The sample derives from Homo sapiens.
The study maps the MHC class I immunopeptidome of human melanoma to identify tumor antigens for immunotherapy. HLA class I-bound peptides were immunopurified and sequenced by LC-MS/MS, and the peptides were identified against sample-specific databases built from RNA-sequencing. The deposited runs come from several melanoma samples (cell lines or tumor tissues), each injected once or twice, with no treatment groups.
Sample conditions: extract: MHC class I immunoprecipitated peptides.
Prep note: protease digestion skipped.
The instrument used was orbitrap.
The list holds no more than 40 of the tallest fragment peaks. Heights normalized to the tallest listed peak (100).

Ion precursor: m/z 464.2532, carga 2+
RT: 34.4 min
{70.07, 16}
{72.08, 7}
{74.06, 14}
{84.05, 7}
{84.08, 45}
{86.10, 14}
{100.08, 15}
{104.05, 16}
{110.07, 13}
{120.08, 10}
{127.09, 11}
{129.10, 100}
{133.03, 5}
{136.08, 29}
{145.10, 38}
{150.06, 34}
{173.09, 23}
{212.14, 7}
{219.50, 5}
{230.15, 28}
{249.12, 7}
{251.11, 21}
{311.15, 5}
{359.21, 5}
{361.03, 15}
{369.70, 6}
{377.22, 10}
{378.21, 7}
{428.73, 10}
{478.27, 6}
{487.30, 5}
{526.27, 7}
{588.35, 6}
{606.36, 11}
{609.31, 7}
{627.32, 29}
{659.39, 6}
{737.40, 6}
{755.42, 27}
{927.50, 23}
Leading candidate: ATKTKFTM
Reliability: 99%
Runners-up: none in contention
Chemical formula: C41H70N10O12S | Calculated mass: 926.4895 Da | Precursor error: +2.5 ppm | Explained intensity: 53% | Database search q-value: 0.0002 | Taxon: Homo sapiens | Measured neutral mass: 926.492 Da | Order taken from the database: K5-F6
Ion assignments: 74.06 [imm(T)], 84.08 [imm(K-NH3)], 104.05 [imm(M)], 120.08 [imm(F)], 145.10 [a2], 150.06 [y1], 173.09 [b2], 251.11 [y2], 359.21 [int. TKF-H2O], 369.70 [y6-NH3^2], 377.22 [int. TKF], 378.21 [y6^2], 428.73 [y7^2], 478.27 [int. TKFT], 526.27 [y4], 609.31 [y5-H2O], 627.32 [y5], 659.39 [b6-H2O], 737.40 [y6-H2O], 755.42 [y6], 927.50 [precursor]